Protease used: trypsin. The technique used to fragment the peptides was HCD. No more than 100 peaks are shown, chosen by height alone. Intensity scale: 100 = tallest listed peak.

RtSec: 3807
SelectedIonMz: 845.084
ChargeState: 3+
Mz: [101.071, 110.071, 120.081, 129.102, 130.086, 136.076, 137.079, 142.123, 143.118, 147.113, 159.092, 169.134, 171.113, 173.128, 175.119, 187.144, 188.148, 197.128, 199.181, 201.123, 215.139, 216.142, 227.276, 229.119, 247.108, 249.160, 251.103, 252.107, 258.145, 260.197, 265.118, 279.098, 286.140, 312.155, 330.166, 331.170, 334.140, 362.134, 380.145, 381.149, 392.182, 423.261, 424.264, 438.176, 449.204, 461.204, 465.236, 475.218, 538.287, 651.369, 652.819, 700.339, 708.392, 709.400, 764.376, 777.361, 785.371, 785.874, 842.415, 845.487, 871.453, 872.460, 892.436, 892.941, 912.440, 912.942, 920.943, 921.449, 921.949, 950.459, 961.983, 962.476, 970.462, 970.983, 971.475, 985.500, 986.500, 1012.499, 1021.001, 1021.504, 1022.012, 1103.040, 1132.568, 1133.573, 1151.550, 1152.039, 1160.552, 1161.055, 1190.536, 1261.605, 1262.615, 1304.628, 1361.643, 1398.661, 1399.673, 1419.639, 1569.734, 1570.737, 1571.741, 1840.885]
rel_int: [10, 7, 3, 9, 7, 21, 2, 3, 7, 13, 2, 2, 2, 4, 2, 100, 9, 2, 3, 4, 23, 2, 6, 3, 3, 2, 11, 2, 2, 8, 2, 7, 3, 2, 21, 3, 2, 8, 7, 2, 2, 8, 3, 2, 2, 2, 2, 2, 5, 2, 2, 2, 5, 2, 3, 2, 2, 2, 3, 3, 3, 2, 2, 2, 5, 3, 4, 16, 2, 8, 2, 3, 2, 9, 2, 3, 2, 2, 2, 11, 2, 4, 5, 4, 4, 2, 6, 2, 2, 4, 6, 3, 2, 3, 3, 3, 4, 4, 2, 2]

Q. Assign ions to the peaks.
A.
y1 +K: 147.113
y2 +L: 260.197
y3 +Y: 423.261
y4 +D: 538.287
y5 +L: 651.369
y6 +G: 708.392
y7 +Y: 871.453
y8 +N: 985.500
y9 +F: 1132.568
y10 +E: 1261.605
y11 +H: 1398.661
y13 +GN: 1569.734
y13 2+: 785.371
y15 2+ +TL: 892.436
y16 +G: 1840.885
y16 2+: 920.943
y18 2+ +TV: 1021.001
b2 +TL: 215.139
b3 +D: 330.166
y1-H2O: 129.102
y1-NH3: 130.086
y16-NH3 2+: 912.440
y18-NH3 2+: 1012.499
y20-NH3 2+: 1151.550
b2-H2O: 197.128
b3-H2O: 312.155
b4-H2O: 475.218
a2: 187.144
internal LG-CO: 143.118
internal LG: 171.113
internal TV-CO: 173.128
internal TV: 201.123
internal LD: 229.119
internal YT-H2O: 247.108
internal DY-CO: 251.103
internal NH: 252.107
internal TVG: 258.145
internal YT: 265.118
internal DY: 279.098
internal GLD: 286.140
internal DYT-H2O: 362.134
internal DYT: 380.145
internal NHE: 381.149
internal LDY: 392.182
internal GNHE: 438.176
internal YGLD: 449.204
immonium H: 110.071
immonium F: 120.081
immonium Y: 136.076
immonium Y iso1: 137.079
a2 iso1: 188.148
b2 iso1: 216.142
b3 iso1: 331.170
y3 iso1: 424.264
y6 iso1: 709.400
y13 2+ iso1: 785.874
y7 iso1: 872.460
y15 2+ iso1: 892.941
y16-NH3 2+ iso1: 912.942
y8 iso1: 986.500
y9 iso1: 1133.573
y10 iso1: 1262.615
y11 iso1: 1399.673
y13 iso1: 1570.737
y13 iso2: 1571.741

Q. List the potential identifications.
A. TLDYTVGTLGNHEFNYGLDYLK (near certain)

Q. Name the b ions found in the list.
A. b2 and b3.

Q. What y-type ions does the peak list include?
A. y1, y2, y3, y4, y5, y6, y7, y8, y9, y10, y11, y13, y15, y16 and y18.

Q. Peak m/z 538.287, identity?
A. That's y4 at m/z 538.287, in other words the last 4 residues (DYLK), charge 1+.

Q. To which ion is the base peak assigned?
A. mz=187.144; ion=a2; description=the first 2 residues (TL), charge 1+, minus CO